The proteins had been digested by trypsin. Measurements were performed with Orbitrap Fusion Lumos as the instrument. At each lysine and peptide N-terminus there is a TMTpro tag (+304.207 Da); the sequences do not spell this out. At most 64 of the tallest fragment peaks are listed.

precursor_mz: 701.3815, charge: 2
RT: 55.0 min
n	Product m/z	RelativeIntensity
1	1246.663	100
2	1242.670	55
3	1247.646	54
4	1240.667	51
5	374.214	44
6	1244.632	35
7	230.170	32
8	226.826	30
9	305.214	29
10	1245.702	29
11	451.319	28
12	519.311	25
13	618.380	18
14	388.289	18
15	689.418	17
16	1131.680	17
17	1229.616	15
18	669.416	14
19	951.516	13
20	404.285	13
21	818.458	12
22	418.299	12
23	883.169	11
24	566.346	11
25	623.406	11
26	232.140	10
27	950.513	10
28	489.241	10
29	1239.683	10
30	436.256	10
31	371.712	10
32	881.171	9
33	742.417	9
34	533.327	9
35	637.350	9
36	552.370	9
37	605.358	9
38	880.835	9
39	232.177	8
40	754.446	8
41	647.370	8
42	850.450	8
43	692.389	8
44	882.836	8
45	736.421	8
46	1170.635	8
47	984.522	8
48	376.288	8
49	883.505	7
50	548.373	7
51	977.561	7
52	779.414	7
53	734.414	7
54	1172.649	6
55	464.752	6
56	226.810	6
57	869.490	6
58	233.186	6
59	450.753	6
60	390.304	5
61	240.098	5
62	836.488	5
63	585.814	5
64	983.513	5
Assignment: GGVSHWLEGR
P(correct): 90%
Monoisotopic mass: 1400.7485 Da | Matched intensity: 8% | Bond coverage: 5 of 9 | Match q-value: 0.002 | Order not fixed by the main ion series: G1-G2, V3-S4, L7-E8, G9-R10
Annotated peaks: [(232.140, "y2"), (983.513, "y8"), (605.358, "b4"), (742.417, "b5"), (371.712, "b5 2+"), (464.752, "b6 2+"), (585.814, "b8 2+"), (305.214, "whole tag")]